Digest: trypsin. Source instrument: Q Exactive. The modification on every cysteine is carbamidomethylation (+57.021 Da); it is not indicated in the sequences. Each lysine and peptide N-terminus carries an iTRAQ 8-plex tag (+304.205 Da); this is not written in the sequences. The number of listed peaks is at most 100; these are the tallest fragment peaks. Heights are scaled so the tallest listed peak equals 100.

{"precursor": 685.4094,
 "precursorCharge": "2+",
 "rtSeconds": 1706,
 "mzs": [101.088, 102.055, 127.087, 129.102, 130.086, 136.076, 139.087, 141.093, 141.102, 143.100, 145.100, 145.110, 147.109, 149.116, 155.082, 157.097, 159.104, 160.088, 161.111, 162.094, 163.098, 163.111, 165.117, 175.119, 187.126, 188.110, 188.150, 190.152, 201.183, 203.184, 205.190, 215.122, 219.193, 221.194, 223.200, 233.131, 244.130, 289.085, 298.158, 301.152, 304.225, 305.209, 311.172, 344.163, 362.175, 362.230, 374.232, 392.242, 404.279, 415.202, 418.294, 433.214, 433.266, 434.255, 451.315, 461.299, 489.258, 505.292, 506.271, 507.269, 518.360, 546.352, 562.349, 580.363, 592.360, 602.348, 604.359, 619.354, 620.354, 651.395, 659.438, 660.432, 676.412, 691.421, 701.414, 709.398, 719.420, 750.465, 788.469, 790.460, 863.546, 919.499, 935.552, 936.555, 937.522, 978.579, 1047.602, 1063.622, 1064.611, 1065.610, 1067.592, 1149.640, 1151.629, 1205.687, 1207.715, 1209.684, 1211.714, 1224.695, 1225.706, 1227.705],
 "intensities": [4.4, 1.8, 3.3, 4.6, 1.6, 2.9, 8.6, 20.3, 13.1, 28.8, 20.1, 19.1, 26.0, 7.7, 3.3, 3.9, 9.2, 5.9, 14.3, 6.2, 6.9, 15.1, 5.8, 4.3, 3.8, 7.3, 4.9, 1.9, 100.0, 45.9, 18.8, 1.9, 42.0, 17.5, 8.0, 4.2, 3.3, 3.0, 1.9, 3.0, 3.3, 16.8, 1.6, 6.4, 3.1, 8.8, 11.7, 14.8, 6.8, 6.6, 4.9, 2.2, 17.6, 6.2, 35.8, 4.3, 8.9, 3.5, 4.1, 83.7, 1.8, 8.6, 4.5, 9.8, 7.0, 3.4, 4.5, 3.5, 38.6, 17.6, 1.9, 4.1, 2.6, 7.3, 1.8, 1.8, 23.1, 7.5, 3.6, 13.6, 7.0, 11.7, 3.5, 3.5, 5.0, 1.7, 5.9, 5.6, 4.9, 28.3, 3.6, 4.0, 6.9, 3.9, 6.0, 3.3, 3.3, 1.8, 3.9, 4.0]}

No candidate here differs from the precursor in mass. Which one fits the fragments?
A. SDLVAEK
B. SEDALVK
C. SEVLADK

Answer: A, SDLVAEK.

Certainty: 99%
Peak identities: y1 451.315, y2 580.363, y3 651.395, y4 750.465, y5 863.546, y6 978.579, b1 392.242, b2 507.269, b3 620.354, b4 719.420, b5 790.460, b6 919.499, y2-H2O 562.349, b2-H2O 489.258, b3-H2O 602.348, b4-H2O 701.414, a3 592.360, a4 691.421, imm(E) 102.055, cleaved tag 305.209